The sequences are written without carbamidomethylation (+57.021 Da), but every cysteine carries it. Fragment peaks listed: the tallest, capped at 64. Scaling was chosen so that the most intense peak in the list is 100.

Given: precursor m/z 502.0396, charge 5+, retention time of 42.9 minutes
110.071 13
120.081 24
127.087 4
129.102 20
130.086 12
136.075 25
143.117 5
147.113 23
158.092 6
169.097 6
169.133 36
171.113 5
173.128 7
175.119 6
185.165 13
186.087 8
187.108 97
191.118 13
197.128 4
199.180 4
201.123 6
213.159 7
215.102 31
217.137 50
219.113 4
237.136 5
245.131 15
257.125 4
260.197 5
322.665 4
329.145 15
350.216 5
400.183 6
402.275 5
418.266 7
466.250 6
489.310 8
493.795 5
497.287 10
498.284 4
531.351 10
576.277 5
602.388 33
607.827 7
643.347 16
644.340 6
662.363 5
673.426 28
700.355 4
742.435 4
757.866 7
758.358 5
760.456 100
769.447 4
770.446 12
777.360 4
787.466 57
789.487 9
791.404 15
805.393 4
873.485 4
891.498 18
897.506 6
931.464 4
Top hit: VHLFM(ox)AGGYDDRIPENVEHYK
Estimated confidence: 90%
Backbone bonds with an ion: 8 of 20; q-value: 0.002; From protein: Alpha-1,3/1,6-mannosyltransferase ALG2 (Alg2, Q9DBE8); Protein positions: 262-282; Taxon: Mus musculus
Peak labels: [(110.071, "immonium H"), (120.081, "immonium F"), (129.102, "y1-H2O"), (130.086, "y1-NH3"), (136.075, "immonium Y"), (147.113, "y1"), (237.136, "b2"), (322.665, "b5++"), (350.216, "b3"), (497.287, "b4"), (576.277, "y4"), (700.355, "y11++"), (757.866, "y12++")]

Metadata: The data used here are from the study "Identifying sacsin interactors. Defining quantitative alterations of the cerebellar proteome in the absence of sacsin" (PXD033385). The study's record names Homo sapiens and Mus musculus. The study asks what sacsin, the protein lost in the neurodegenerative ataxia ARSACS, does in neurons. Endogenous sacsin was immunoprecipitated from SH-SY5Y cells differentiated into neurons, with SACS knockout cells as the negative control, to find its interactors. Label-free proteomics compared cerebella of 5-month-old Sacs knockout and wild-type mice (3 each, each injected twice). Recorded for this sample: strain: C57BL/6; material: cerebellum; genotype: Sacs knockout; extract: whole tissue lysate (8 M urea); method: Orbitrap Exploris 480. Proteolytic enzyme: trypsin. Fragmentation = HCD.